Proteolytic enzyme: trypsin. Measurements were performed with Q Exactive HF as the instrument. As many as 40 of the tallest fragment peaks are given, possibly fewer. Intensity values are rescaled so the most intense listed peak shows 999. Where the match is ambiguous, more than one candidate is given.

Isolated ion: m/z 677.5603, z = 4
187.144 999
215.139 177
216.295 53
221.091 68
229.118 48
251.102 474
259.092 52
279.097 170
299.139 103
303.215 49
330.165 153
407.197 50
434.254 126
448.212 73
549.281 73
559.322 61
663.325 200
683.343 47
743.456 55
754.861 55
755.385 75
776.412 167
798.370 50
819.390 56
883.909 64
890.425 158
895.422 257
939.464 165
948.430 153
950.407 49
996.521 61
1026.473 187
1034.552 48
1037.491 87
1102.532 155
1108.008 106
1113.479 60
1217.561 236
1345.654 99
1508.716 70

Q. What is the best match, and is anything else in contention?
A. TLDYYGVEEEYKDYYLNDMKR 0.99

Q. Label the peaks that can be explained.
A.
303.215  y2+
434.254  y3+
549.281  y4+
663.325  y5+
776.412  y6+
939.464  y7+
1102.532  y8+
1217.561  y9+
1345.654  y10+
1508.716  y11+
754.861  y11++
819.390  y12++
883.909  y13++
948.430  y14++
1026.473  y16++
1108.008  y17++
215.139  b2+
330.165  b3+
187.144  a2+
221.091  int YG
229.118  int LD
251.102  int DY-CO
259.092  int EE
279.097  int DY
Likely co-fragmented peptide: KGVAEFEEFTPDYLMEK/3 at m/z 678.32, with y3+ 407.197, y5+ 683.343, y6+ 798.370, b8+ 890.425, y7+ 895.422, b9+ 1037.491